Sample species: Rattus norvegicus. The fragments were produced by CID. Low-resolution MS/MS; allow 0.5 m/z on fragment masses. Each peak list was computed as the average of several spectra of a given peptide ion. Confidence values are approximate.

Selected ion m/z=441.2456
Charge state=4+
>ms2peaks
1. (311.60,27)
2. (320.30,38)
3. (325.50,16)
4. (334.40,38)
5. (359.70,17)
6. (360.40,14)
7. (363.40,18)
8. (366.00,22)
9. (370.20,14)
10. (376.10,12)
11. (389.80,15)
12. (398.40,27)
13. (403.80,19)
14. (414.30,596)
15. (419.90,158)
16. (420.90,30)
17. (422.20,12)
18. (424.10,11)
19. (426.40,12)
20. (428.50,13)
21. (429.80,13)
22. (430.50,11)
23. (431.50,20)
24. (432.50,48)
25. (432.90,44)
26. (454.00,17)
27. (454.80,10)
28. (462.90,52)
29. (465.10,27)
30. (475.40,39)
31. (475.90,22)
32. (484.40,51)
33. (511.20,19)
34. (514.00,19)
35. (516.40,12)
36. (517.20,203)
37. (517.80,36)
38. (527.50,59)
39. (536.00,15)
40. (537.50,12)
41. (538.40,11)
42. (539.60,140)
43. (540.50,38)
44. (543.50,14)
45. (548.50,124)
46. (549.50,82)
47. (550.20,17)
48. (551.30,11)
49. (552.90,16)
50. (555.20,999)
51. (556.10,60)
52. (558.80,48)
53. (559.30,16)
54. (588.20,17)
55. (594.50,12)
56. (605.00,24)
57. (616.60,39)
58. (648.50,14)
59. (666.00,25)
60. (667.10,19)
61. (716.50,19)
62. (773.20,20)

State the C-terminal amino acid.
Lysine, symbol K.

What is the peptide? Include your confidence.
VNRPSLQEIHEQLAK [very strong, 99%]

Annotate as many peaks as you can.
b7^2: 398.40
y7^2: 419.90
b8^2: 462.90
y8^2: 484.40
y13^3: 517.20
b14^3 or y9-18^2: 539.60
y9^2: 548.50
y14^3: 555.20
y10^2: 605.00

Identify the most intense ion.
m/z 555.20 is y14^3: the last 14 residues (NRPSLQEIHEQLAK), charge 3+.

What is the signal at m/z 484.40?
At m/z 484.40 the ion is y8^2, which denotes the last 8 residues (EIHEQLAK), charge 2+.

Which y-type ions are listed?
y7, y8, y9, y10, y13 and y14.